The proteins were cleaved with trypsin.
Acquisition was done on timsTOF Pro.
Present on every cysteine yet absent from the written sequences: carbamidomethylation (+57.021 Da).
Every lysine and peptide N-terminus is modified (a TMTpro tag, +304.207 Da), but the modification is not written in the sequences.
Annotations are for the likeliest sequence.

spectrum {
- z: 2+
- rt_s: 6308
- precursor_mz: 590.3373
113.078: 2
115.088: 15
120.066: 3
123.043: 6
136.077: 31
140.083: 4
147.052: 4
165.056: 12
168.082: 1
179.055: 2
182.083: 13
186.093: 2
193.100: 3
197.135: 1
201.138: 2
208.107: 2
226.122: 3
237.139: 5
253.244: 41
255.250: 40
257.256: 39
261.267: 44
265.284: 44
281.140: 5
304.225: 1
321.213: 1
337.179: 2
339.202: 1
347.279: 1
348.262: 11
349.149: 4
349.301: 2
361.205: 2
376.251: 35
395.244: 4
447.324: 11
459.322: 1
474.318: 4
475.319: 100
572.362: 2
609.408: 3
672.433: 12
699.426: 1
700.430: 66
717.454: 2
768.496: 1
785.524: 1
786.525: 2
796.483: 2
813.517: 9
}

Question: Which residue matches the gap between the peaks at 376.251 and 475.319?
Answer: A gap of 99.068 fits valine (V), residue mass 99.068.

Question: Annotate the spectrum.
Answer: 182.083 y1+ +Y, 376.251 b1+ +A, 475.319 b2+ +V, 700.430 b4+ +PQ, 813.517 b5+ +L, 349.149 y3-H2O+, 796.483 b5-NH3+, 447.324 a2+, 672.433 a4+, 785.524 a5+, 339.202 internal PQL, 136.077 immonium Y

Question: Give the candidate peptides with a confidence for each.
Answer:
1. AVPQLQGY [confident, 98%]

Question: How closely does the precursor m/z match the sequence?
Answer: The expected m/z is 590.3383, making the error -1.7 ppm.

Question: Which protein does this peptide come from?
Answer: 60S ribosomal protein L6 (I79_004246, G3H278), residues 203 to 210; the same sequence is also encoded elsewhere (other genes: 9).